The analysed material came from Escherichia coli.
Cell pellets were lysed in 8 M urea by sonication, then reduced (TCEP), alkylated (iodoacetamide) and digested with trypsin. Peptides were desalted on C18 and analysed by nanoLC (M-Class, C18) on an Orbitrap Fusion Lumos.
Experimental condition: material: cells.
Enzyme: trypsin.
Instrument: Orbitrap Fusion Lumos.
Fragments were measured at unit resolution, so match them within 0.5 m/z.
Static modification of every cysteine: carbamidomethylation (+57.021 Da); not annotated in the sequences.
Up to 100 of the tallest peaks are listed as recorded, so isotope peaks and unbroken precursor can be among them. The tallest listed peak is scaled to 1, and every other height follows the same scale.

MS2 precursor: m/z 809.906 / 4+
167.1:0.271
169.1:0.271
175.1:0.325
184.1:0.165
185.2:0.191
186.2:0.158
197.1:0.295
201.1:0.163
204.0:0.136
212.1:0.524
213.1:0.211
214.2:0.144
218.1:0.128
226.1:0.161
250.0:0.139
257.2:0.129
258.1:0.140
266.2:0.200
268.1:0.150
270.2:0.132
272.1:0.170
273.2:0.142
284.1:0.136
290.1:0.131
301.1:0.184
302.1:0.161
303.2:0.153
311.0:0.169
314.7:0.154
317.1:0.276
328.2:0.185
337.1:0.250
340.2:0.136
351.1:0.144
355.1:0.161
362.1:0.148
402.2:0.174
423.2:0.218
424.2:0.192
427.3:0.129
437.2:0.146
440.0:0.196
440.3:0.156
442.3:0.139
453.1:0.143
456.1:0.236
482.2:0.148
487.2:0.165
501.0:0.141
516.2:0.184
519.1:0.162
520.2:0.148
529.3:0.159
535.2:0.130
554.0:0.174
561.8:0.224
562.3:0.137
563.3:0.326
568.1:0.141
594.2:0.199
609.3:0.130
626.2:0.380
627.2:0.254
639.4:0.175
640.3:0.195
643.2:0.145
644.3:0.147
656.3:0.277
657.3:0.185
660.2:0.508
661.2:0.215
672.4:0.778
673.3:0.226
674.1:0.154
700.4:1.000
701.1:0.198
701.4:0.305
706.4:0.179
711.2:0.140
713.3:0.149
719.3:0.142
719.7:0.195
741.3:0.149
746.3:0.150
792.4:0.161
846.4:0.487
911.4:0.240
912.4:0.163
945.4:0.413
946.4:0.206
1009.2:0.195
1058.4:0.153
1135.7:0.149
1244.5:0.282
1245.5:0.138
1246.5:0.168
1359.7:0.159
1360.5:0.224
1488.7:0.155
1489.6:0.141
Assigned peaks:
175.1 y1+ +R
303.2 y2+ +Q
440.3 y3+ +H
660.2 y5+ +GY
846.4 y7+ +GE
945.4 y8+ +V
1058.4 y9+ +I
1244.5 y11+ +GE
1359.7 y12+ +D
563.3 b5+
700.4 b6+ +H
911.4 b8+ +PN
423.2 y3-NH3+
535.2 a5+
672.4 a6+ or y18+++
661.2 y5+ isotope
912.4 b8+ isotope
946.4 y8+ isotope
1245.5 y11+ isotope
What it could be:
1. GRFTTHPNPNVGCVIVKDGEIVGEGYHQR (prob. 0.99)
Elemental formula: C140H218N44O43S | Share of listed intensity explained: 29% | Organism: Escherichia coli | Observed mass: 3235.595 Da | Residues whose order the peaks leave open: G1-T5, P7-N8, P9-K17, G19-E20, G23-E24, G25-Y26